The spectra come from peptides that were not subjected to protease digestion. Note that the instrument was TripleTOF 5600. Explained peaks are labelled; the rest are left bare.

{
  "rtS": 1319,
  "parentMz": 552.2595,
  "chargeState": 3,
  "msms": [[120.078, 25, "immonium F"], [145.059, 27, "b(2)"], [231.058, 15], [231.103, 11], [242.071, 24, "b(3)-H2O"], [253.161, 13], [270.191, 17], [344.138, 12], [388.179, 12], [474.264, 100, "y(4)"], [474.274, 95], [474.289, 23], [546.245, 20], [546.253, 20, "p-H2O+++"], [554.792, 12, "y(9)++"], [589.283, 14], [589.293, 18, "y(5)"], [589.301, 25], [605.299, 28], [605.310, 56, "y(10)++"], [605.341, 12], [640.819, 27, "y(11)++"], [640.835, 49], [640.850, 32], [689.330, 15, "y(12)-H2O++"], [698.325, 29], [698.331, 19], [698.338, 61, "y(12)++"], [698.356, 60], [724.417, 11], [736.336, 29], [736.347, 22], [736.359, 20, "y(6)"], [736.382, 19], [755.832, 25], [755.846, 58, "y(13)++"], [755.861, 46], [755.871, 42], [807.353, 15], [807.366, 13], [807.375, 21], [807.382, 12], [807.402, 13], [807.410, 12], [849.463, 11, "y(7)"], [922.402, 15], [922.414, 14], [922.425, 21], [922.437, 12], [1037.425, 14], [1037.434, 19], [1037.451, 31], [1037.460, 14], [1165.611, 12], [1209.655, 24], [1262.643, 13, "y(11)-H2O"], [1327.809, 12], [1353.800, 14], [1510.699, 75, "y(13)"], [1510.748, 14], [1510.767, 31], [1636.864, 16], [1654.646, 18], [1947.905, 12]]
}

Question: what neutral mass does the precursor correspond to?
By the relation M = (m/z − 1.00728) × 3, M is 1653.757 Da.

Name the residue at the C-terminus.
Aspartate (D)

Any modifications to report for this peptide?
None to report.

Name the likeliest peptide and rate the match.
GSDDATCRLFDLRAD
Match probability: 99%